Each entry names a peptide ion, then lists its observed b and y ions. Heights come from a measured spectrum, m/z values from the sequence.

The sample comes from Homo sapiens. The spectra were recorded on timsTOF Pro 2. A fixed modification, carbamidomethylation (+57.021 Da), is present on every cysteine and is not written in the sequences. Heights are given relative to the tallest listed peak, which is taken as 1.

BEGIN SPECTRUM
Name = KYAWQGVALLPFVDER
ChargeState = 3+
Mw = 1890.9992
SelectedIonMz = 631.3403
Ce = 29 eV
m/z (Th)	I	assignment
381.693	0.569	y(6)(2+)
419.188	0.169	y(3)
509.279	0.923	b(9)(2+)
518.257	0.231	y(4)
665.325	0.385	y(5)
734.362	0.584	b(6)
762.378	1.000	y(6)
833.430	0.338	b(7)
875.462	0.723	y(7)
904.468	0.154	b(8)
988.546	0.154	y(8)
1017.552	0.677	b(9)
1059.583	0.154	y(9)
1130.636	0.154	b(10)
END SPECTRUM

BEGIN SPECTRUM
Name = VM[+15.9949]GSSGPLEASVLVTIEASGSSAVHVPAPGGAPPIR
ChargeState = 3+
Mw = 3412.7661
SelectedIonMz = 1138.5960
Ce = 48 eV
m/z (Th)	I	assignment
304.133	0.302	b(3)
478.197	1.000	b(5)
535.218	0.291	b(6)
713.402	0.116	y(15)(2+)
932.531	0.570	y(10)
1031.600	0.500	y(11)
1142.126	0.419	y(24)(2+)
1235.177	0.604	y(26)(2+)
1241.628	0.604	b(26)(2+)
1270.695	0.802	y(27)(2+)
1335.217	0.407	y(28)(2+)
1440.285	0.244	y(30)(2+)
1468.796	0.151	y(31)(2+)
1512.828	0.128	y(16)
END SPECTRUM

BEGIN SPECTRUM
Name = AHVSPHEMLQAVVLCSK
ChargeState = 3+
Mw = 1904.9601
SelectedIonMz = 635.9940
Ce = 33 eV
m/z (Th)	I	assignment
234.145	0.500	y(2)
308.172	0.781	b(3)
315.161	0.766	b(6)(2+)
379.683	0.703	b(7)(2+)
394.175	0.453	y(3)
395.204	0.969	b(4)
445.203	0.891	b(8)(2+)
501.745	0.469	b(9)(2+)
507.260	0.688	y(4)
565.774	0.578	b(10)(2+)
606.328	0.703	y(5)
700.361	0.484	b(13)(2+)
756.389	0.625	y(13)(2+)
849.439	1.000	y(15)(2+)
END SPECTRUM

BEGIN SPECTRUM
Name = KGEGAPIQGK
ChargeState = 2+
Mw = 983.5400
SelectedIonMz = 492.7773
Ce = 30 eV
m/z (Th)	I	assignment
204.134	0.298	y(2)
315.166	0.430	b(3)
332.193	0.438	y(3)
372.188	0.661	b(4)
443.225	0.455	b(5)
445.277	0.372	y(4)
540.278	0.793	b(6)
542.330	1.000	y(5)
613.367	0.207	y(6)
653.362	0.604	b(7)
670.388	0.289	y(7)
781.420	0.091	b(8)
856.452	0.091	y(9)
END SPECTRUM

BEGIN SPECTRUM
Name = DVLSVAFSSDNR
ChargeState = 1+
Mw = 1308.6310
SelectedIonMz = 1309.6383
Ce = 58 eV
m/z (Th)	I	assignment
289.162	0.607	y(2)
415.219	0.428	b(4)
491.221	0.982	y(4)
514.287	0.768	b(5)
585.324	0.857	b(6)
1021.484	0.857	b(10)
1194.611	1.000	y(11)
END SPECTRUM

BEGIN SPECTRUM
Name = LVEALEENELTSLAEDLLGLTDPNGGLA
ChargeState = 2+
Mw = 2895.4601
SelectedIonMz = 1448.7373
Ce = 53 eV
m/z (Th)	I	assignment
528.278	0.411	y(6)
898.452	0.696	b(8)
914.458	0.750	y(10)
1140.626	0.196	y(12)
1241.626	1.000	b(11)
END SPECTRUM

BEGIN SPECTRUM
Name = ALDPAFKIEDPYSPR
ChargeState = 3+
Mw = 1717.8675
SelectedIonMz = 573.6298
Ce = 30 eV
m/z (Th)	I	assignment
468.245	0.145	b(5)
522.267	0.217	y(4)
615.314	0.060	b(6)
619.320	1.000	y(5)
661.841	0.416	y(11)(2+)
710.367	0.187	y(12)(2+)
734.347	0.331	y(6)
767.880	0.157	y(13)(2+)
863.389	0.078	y(7)
976.473	0.385	y(8)
END SPECTRUM

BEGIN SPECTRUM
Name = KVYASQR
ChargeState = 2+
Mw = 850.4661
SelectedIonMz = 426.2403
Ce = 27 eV
m/z (Th)	I	assignment
303.178	0.662	y(2)
390.210	0.162	y(3)
461.247	0.441	y(4)
624.310	1.000	y(5)
723.378	0.794	y(6)
END SPECTRUM

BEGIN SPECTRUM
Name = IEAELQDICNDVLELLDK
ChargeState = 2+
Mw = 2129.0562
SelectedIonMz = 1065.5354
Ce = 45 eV
m/z (Th)	I	assignment
314.171	0.736	b(3)
375.224	0.121	y(3)
443.214	0.824	b(4)
488.308	0.703	y(4)
556.298	0.286	b(5)
617.350	0.363	y(5)
684.356	0.264	b(6)
730.435	1.000	y(6)
799.383	0.802	b(7)
829.503	0.231	y(7)
912.467	0.374	b(8)
1218.604	0.220	y(10)
1301.568	0.121	b(11)
1331.688	0.121	y(11)
1446.714	0.242	y(12)
1574.773	0.110	y(13)
1687.857	0.341	y(14)
END SPECTRUM